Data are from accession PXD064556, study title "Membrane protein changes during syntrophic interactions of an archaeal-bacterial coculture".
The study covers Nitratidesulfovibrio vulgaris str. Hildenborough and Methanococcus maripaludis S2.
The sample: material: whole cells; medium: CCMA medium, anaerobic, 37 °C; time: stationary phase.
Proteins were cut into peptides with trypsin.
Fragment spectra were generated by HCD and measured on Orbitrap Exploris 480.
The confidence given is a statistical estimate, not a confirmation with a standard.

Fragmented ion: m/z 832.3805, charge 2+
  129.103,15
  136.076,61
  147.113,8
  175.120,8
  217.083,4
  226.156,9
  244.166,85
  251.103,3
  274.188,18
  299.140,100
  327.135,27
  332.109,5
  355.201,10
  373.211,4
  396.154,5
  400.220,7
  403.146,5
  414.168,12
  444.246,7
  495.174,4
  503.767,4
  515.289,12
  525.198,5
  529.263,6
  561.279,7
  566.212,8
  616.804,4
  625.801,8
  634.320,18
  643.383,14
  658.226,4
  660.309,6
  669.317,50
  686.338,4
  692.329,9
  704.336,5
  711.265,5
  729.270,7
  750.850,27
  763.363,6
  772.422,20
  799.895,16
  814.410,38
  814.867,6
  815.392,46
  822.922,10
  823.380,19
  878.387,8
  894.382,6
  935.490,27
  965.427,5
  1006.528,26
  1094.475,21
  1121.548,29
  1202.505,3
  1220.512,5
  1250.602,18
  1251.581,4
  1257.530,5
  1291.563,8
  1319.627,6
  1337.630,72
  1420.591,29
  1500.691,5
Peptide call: YYSEDAYEKAAEPK
ID confidence: 99%
Modified residues: none
Formula: C75H106N16O27
Theoretical neutral mass: 1662.7413 Da
Share of listed intensity explained: 76%
Cleavages seen: 13 of 13
Observed mass: 1662.746 Da
Residues the ladder does not order: none
Labelled peaks:
  129.103,15 (y1-H2O)
  136.076,61 (immonium Y)
  147.113,8 (y1)
  175.120,8 (?)
  217.083,4 (int(SE))
  226.156,9 (y2-H2O)
  244.166,85 (y2)
  251.103,3 (int(YS))
  274.188,18 (?)
  299.140,100 (a2)
  327.135,27 (b2)
  332.109,5 (int(SED))
  355.201,10 (y3-H2O)
  373.211,4 (y3)
  396.154,5 (b3-H2O)
  400.220,7 (int(EKAA))
  403.146,5 (int(SEDA))
  414.168,12 (b3)
  444.246,7 (y4)
  495.174,4 (int(YSED))
  503.767,4 (y9^2)
  515.289,12 (y5)
  525.198,5 (b4-H2O)
  529.263,6 (?)
  561.279,7 (y10^2)
  566.212,8 (?)
  616.804,4 (y11-H2O^2)
  625.801,8 (y11^2)
  634.320,18 (?)
  643.383,14 (y6)
  658.226,4 (b5)
  660.309,6 (y12-H2O^2)
  669.317,50 (y12^2)
  686.338,4 (?)
  692.329,9 (?)
  704.336,5 (?)
  711.265,5 (b6-H2O)
  729.270,7 (b6)
  750.850,27 (y13^2)
  763.363,6 (?)
  772.422,20 (y7)
  799.895,16 (?)
  814.410,38 (?)
  814.867,6 (?)
  815.392,46 (?)
  822.922,10 (?)
  823.380,19 (p-H2O^2)
  878.387,8 (?)
  894.382,6 (?)
  935.490,27 (y8)
  965.427,5 (?)
  1006.528,26 (y9)
  1094.475,21 (?)
  1121.548,29 (y10)
  1202.505,3 (b10-H2O)
  1220.512,5 (b10)
  1250.602,18 (y11)
  1251.581,4 (?)
  1257.530,5 (?)
  1291.563,8 (b11)
  1319.627,6 (y12-H2O)
  1337.630,72 (y12)
  1420.591,29 (b12)
  1500.691,5 (y13)